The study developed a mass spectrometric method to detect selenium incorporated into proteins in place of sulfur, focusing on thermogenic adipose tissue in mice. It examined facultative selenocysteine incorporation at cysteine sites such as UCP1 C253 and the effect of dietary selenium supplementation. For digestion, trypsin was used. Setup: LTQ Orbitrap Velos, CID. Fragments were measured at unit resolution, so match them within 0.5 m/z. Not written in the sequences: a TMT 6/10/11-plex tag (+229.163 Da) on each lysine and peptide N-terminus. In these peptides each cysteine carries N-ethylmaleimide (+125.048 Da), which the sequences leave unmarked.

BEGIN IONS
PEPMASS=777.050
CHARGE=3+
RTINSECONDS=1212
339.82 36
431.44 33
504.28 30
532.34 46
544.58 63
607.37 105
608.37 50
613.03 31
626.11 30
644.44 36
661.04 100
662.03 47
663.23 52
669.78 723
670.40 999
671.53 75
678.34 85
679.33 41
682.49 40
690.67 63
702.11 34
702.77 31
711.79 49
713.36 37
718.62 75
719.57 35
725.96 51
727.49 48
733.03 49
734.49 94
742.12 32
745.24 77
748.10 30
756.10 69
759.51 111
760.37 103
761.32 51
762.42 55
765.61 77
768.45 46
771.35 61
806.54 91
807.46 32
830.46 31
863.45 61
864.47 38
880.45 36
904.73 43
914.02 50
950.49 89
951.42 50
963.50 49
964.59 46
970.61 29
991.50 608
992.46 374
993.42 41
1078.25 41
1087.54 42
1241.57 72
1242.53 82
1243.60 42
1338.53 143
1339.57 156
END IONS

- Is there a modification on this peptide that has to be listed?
  None.

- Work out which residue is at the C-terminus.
  R, that is, arginine.

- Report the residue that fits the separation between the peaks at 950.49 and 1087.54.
  The interval measures 137.05 and matches histidine (H), residue mass 137.06.

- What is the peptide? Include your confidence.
  * ETFAQGQPPGHSETELSER, firm

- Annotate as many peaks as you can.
  504.28 y4+ | 607.37 b3+ | 608.37 b3+ 13C | 661.04 y12-H2O++ | 669.78 y12++ | 678.34 b4+ | 679.33 b4+ 13C | 762.42 y14++ | 806.54 b5+ | 807.46 b5+ 13C | 950.49 y8+ | 951.42 y8+ 13C | 963.50 a7+ | 991.50 b7+ | 992.46 b7+ 13C | 1087.54 y9+ | 1241.57 y11+ | 1242.53 b10+ | 1243.60 b10+ 13C | 1338.53 y12+